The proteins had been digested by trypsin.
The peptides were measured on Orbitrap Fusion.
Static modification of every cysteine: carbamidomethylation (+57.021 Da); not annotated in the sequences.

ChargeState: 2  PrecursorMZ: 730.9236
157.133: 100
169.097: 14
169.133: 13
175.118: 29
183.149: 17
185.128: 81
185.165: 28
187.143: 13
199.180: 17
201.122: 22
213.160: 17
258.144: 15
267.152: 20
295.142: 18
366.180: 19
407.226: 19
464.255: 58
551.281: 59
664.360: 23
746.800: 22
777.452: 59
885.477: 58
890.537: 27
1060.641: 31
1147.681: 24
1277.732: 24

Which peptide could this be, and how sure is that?
ALESGLLLVTGPYK (0.99)

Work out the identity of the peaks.
- 157.133: a2
- 185.128: b2
- 777.452: y7
- 464.255: y4
- 1060.641: y10
- 185.165: internal-LV-CO
- 890.537: y8
- 1147.681: y11
- 664.360: y6
- 201.122: internal-VT
- 407.226: y3
- 213.160: internal-LV
- 258.144: internal-SGL

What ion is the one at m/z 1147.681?
At m/z 1147.681 the ion is y11, which denotes the last 11 residues (SGLLLVTGPYK), charge 1+.

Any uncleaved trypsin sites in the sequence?
There are none.

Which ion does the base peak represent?
The peak at m/z 157.133 is a2: the first 2 residues (AL), charge 1+, minus CO.

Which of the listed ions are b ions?
b2.